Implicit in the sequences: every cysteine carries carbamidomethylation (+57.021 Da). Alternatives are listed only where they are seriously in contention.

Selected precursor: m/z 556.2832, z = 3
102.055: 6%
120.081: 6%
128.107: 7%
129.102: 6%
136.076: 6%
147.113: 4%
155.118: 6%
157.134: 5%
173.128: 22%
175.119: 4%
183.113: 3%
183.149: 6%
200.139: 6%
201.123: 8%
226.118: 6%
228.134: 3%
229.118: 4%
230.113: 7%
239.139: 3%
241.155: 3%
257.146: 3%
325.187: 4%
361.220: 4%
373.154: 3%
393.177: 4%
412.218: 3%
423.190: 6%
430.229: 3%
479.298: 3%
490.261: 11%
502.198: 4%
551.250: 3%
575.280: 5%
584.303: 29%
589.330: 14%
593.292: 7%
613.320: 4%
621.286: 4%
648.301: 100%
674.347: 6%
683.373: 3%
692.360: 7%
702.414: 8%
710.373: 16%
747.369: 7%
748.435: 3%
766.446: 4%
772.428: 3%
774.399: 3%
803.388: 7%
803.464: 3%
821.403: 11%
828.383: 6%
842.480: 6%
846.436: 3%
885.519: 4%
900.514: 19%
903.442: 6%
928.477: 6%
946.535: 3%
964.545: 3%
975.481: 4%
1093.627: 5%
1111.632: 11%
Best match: SITQYVEVVPQM[+15.9949]EK
Match probability: 0.99
Alternatives: none found
PTMs: oxidation on M12
Elemental formula: C73H119N17O25S
Theoretical neutral mass: 1665.8284 Da
Precursor error: -0.4 ppm
Explained intensity: 61%
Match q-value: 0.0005
Observed mass: 1665.828 Da
Peak labels: immonium E = 102.06 | y1-H2O = 129.10 | immonium Y = 136.08 | y1 = 147.11 | a2 = 173.13 | b2-H2O = 183.11 | b2 = 201.12 | PQ internal = 226.12 | VE internal = 229.12 | TQ internal = 230.11 | VPQ internal = 325.19 | PQM[+15.9949] internal = 373.15 | TQY internal = 393.18 | b4-H2O = 412.22 | y3 = 423.19 | b4 = 430.23 | PQM[+15.9949]E internal = 502.20 | y4 = 551.25 | b5-H2O = 575.28 | y5-CH4SO = 584.30 | b5 = 593.29 | y5 = 648.30 | b6-H2O = 674.35 | y6-CH4SO = 683.37 | b6 = 692.36 | y6 = 747.37 | b7-H2O = 803.39 | b7 = 821.40 | y7 = 846.44 | b8-NH3 = 903.44 | y8 = 975.48

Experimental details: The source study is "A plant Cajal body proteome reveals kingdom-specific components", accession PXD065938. The sample comes from Nicotiana benthamiana. Sample conditions: material: leaf nuclear fractions and isolated Cajal bodies; extract: fluorescence-activated sorted nuclei and particles, crosslink reversed; method: label-free, Orbitrap Exploris 480, top20 HCD; pooled peak list. The proteins underwent trypsin digestion. The software merged each recognised isotope cluster into one peak at charge 1.